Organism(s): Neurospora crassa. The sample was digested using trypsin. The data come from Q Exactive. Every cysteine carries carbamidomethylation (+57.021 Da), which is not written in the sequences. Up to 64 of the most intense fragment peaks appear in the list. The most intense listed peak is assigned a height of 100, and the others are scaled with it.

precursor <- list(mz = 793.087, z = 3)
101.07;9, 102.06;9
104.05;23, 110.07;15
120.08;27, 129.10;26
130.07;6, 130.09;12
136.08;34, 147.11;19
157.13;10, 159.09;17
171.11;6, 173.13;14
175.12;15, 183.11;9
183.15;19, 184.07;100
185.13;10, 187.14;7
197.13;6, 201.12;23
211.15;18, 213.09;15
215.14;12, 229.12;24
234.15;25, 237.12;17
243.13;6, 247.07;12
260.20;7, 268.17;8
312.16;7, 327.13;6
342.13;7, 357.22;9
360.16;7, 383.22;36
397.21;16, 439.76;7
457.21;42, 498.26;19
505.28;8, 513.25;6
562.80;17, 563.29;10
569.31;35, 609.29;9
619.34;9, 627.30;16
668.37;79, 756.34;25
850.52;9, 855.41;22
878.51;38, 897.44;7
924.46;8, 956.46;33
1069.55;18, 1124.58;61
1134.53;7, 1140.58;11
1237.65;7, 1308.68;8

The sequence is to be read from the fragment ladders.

Taking the precursor at m/z 793.087 with its charge of 3+, we get a neutral mass of 2376.239 Da.

Reading from the C-terminal end, the y series starts at water plus a proton (19.018):
y1 147.11: +128.09 = K
y2 234.15: +87.04 = S
y3 397.21: +163.06 = Y
y4 498.26: +101.05 = T
y5 627.30: +129.04 = E
y6 756.34: +129.04 = E
y7 855.41: +99.07 = V
y8 956.46: +101.05 = T
y9 1069.55: +113.09 = L/I
y10 1140.58: +71.03 = A
How far from the last y ion to MH+? 1236.67 = unidentified residues

Series: b; read from: N-terminus; start: a proton (1.007):
b2 201.12: +200.11 = a gap consistent with L/I + S, or T + V
b3 357.22: +156.10 = R
b5 569.31: +212.09 = a gap consistent with D + P
b6 668.37: +99.06 = V
b8 878.51: +210.14 = a gap consistent with L/I + P
b10 1124.58: +246.07 = a gap consistent with D + M
b11 1237.65: +113.07 = L/I

Reading, N- to C-terminus: [200.11]R[212.09]V[210.14][246.07]LALTVEETYSK (unresolved stretches are given as masses). I and L are not distinguished.

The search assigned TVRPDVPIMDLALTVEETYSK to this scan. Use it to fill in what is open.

The gap of 200.11 is TV, calculated 200.116.
The gap of 212.09 is PD, calculated 212.080.
The gap of 210.14 is PI, calculated 210.137.
The gap of 246.07 is MD, calculated 246.067.
Peptide mass: 2376.225 Da (calculated).

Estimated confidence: confident
Labelled peaks: 668.37 (b6) | 1124.58 (b10) | 457.21 (int PIMD) | 878.51 (b8) | 383.22 (b7(2+)) | 569.31 (b5) | 136.08 (imm Y) | 956.46 (y8) | 129.10 (y1-H2O) | 234.15 (y2) | 756.34 (y6) | 229.12 (int DL) | 201.12 (b2) | 104.05 (imm M) | 855.41 (y7) | 498.26 (y4) | 183.15 (int PI-CO) | 147.11 (y1) | 211.15 (int PI) | 1069.55 (y9) | 562.80 (b10(2+)) | 397.21 (y3) | 627.30 (y5) | 213.09 (int PD) | 173.13 (a2) | 130.09 (y1-NH3) | 215.14 (int LT) | 247.07 (int MD) | 1140.58 (y10) | 157.13 (int LA-CO) | 185.13 (int LA) | 102.06 (imm E) | 357.22 (b3) | 183.11 (b2-H2O) | 619.34 (b11(2+)) | 850.52 (a8) | 609.29 (y5-H2O) | 505.28 (b9(2+)) | 1237.65 (b11) | 439.76 (b8(2+)) | 312.16 (int PDV) | 187.14 (int LT-CO) | 197.13 (int VP)